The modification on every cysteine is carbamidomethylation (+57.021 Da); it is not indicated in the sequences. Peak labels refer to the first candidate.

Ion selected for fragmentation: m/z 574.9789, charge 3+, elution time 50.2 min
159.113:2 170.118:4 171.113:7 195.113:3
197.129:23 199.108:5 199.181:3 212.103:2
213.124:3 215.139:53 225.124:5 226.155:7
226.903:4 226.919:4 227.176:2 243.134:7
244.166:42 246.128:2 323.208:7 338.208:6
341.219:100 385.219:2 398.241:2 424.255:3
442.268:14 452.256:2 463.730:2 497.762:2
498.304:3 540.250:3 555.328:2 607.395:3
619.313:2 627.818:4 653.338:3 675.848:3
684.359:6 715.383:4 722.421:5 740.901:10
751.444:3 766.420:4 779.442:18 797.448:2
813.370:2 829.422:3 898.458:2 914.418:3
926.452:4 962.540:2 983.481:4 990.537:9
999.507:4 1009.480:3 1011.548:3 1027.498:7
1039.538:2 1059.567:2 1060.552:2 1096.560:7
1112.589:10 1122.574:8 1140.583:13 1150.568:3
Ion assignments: y3²⁺ 171.113 | int PP 195.113 | int TP 199.108 | int IL-CO 199.181 | int PN 212.103 | y4-NH3²⁺ 213.124 | a2 215.139 | b2-H2O 225.124 | y2-H2O 226.155 | int IL 227.176 | b2 243.134 | y2 244.166 | y3-H2O 323.208 | b3-H2O 338.208 | y3 341.219 | int LRD 385.219 | y4-H2O 424.255 | y4 442.268 | int LLRD 498.304 | b5-H2O 607.395 | y11²⁺ 627.818 | y12-NH3²⁺ 675.848 | y12²⁺ 684.359 | y6 715.383 | b6-H2O 722.421 | y13²⁺ 740.901 | b7-H2O 779.442 | b7 797.448 | y7 829.422 | b9-H2O 990.537 | b10-H2O 1150.568
What it could be:
1) EILLRDGPNCLTPPK: 99%
PTMs: only the fixed ones; Molecular formula: C75H127N21O23S; Calculated mass: 1721.9134 Da; Error: +0.8 ppm; Bond coverage: 9 of 14; Measured neutral mass: 1721.915 Da

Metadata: Sample: Doryteuthis pealeii. Enzyme used for proteolysis: trypsin. Data were collected with HCD fragmentation on Orbitrap Exploris 480.